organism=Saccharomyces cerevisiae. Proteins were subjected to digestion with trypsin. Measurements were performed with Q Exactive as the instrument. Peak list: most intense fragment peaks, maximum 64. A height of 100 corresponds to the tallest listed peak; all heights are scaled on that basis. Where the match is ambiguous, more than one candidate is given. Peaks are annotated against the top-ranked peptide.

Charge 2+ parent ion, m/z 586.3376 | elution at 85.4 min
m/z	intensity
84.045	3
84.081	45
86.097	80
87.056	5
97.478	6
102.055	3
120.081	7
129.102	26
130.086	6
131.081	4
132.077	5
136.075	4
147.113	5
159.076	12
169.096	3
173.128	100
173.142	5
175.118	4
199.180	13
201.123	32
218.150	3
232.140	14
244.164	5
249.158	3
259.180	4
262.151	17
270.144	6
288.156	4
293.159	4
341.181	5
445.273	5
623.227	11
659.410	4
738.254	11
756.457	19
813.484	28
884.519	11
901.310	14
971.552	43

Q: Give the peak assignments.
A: a(2) at 173.13, immonium L/I at 86.10, immonium K-17 at 84.08, y(10) at 971.55, b(2) at 201.12, y(8) at 813.48, y(1)-18 at 129.10, y(7) at 756.46, int. SA at 159.08, y(9) at 884.52, b(3)-18 at 270.14, y(1)-17 at 130.09, b(4)-18 at 341.18, y(4) at 445.27, y(1) at 147.11, immonium N at 87.06, y(6) at 659.41, int. SA-28 at 131.08, b(3) at 288.16, y(2) at 218.15

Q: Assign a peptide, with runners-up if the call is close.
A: SISAGPTLNLAK [confident]

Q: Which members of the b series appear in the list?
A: b2 and b3.